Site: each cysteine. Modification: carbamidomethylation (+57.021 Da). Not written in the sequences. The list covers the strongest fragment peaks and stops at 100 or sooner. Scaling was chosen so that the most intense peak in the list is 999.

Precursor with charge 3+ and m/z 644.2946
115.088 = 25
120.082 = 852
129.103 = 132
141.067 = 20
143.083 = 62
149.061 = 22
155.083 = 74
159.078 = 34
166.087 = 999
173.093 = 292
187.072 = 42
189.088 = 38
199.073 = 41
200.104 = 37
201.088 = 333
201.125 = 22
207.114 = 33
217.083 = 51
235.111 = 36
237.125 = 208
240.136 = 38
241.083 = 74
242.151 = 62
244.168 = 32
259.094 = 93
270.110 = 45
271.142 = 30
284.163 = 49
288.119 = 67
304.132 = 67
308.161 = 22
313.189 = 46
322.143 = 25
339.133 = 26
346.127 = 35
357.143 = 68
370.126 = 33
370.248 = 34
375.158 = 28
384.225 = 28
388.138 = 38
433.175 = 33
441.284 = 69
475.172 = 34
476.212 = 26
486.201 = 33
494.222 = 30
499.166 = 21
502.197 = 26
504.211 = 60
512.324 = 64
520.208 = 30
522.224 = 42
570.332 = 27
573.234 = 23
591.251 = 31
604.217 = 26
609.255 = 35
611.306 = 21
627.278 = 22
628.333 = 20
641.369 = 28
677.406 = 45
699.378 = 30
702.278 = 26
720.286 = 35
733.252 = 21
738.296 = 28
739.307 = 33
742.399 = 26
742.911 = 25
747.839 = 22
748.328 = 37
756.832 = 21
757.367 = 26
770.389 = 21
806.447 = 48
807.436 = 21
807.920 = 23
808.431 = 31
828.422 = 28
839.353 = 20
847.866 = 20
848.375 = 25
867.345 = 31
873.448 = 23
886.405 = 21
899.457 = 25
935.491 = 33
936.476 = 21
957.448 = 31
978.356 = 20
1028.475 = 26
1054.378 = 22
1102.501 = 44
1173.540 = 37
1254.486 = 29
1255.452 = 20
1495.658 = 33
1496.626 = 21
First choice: AESSFSEEEEEKLQAAF
Confidence: 99%
Other possibilities: -
Mods: none; Elemental formula: C83H123N19O34; Theoretical neutral mass: 1929.8480 Da; From protein: COMM domain-containing protein 10 (COMMD10, Q9Y6G5); Protein positions: 45-61; Order taken from the database: A1-E2, K12-L13
Peak assignments: 115.088 internal-AA-28; 120.082 immonium F; 143.083 internal-AA; 166.087 y1; 173.093 a2; 189.088 internal-ES-28; 199.073 internal-ES-18; 200.104 internal-QA; 201.088 b2; 207.114 internal-SF-28; 217.083 internal-ES; 235.111 internal-SF; 237.125 y2; 241.083 internal-EE-18; 242.151 internal-LQ; 259.094 internal-EE; 270.110 b3-18; 271.142 internal-QAA; 288.119 b3; 304.132 internal-SSF-18; 308.161 y3; 313.189 internal-LQA; 322.143 internal-SSF; 346.127 internal-SEE; 357.143 b4-18; 370.126 internal-EEE-18; 370.248 internal-KLQ; 375.158 b4; 384.225 internal-LQAA; 388.138 internal-EEE; 441.284 internal-KLQA; 475.172 internal-SEEE; 504.211 b5-18; 522.224 b5; 591.251 b6-18; 609.255 b6; 677.406 y6; 720.286 b7-18; 738.296 b7; 748.328 b13^2; 806.447 y7; 839.353 b15-17^2; 847.866 b15^2; 848.375 b15^2 13C; 867.345 b8; 935.491 y8; 1254.486 b11; 1495.658 b13

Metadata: The sample was taken from Homo sapiens. Method used for fragmentation: HCD.